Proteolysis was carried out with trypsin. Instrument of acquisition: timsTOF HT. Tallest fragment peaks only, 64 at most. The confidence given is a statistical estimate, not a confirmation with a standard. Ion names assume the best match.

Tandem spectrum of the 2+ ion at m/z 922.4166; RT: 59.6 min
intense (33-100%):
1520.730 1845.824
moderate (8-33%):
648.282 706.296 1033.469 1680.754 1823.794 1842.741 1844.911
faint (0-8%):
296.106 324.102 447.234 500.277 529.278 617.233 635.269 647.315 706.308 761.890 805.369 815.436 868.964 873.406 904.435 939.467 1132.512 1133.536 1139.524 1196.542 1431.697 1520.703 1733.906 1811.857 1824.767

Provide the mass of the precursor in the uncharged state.
1842.819 Da = 2 × (m/z − 1.00728).

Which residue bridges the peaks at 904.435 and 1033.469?
Gap: 129.034 | Match: glutamate (E) | Residue mass: 129.043

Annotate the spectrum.
635.269: y6 | 706.296: y7 +A | 805.369: y8 +V | 904.435: y9 +V | 1033.469: y10 +E | 1196.542: y11 +Y | 1520.730: y15 | 1680.754: y16 +C(cam) | 324.102: b2 +YC(cam) | 648.282: b6 | 296.106: a2

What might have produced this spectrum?
YC(cam)PAGVYEVVANDDGSK - 0.99

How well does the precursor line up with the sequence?
With a calculated m/z of 922.4120, the error comes to +5.0 ppm.